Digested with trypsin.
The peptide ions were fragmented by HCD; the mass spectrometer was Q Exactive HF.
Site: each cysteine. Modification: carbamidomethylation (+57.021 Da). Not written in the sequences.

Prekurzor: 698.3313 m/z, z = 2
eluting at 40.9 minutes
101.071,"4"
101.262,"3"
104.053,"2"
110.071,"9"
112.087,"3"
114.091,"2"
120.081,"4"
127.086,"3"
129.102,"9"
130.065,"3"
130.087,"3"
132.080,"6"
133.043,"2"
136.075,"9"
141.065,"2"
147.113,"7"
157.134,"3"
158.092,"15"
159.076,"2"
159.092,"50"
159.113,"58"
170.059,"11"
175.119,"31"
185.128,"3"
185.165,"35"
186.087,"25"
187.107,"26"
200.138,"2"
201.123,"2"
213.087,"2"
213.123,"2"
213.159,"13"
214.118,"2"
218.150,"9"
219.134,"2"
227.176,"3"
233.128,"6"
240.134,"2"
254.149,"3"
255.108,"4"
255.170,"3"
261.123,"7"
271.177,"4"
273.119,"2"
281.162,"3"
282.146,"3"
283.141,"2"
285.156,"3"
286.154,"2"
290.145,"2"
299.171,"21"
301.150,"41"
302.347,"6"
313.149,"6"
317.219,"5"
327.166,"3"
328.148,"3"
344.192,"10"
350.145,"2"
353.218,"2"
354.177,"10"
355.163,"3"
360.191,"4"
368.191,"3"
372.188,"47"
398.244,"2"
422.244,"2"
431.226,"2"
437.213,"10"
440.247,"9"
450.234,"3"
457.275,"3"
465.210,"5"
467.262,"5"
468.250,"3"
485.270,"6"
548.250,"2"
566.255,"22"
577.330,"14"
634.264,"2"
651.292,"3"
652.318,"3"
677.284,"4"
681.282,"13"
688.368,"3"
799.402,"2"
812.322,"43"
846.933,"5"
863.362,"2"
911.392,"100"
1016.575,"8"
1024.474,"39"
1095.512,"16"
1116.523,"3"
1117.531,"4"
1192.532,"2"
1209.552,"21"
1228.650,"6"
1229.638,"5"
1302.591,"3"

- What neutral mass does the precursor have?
  The calculation (m/z − 1.00728) × 2 returns 1394.648 Da.

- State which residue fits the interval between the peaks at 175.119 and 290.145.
  Gap 115.026: aspartate (D), residue mass 115.027.

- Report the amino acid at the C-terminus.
  Arginine (R)

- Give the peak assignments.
  104.053 = imm. M, 112.087 = imm. R-NH3, 120.081 = imm. F, 157.134 = internal-AI-CO, 158.092 = y1-NH3, 159.113 = a2, 175.119 = y1, 185.128 = internal-AI, 185.165 = internal-IV-CO, 186.087 = internal-NA, 187.107 = b2, 213.159 = internal-IV, 214.118 = internal-VN, 273.119 = y2-NH3, 283.141 = b3-H2O, 285.156 = internal-VNA, 290.145 = y2, 299.171 = internal-NAI, 301.150 = b3, 344.192 = a4, 354.177 = b4-H2O, 355.163 = b4-NH3, 372.188 = b4, 437.213 = y3, 457.275 = a5, 467.262 = b5-H2O, 485.270 = b5, 566.255 = y4, 681.282 = y5, 812.322 = y6, 911.392 = y7, 1024.474 = y8, 1095.512 = y9, 1192.532 = y10-NH3, 1209.552 = y10

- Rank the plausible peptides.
  SVNAIVMDEFDR (0.99)

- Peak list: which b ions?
  b2, b3, b4 and b5.

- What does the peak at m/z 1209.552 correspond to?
  m/z 1209.552 is identified as y10, representing the last 10 residues (NAIVMDEFDR), charge 1+.

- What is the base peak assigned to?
  m/z 911.392 represents y7, namely the last 7 residues (VMDEFDR), charge 1+.

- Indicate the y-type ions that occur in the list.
  y1, y2, y3, y4, y5, y6, y7, y8, y9 and y10.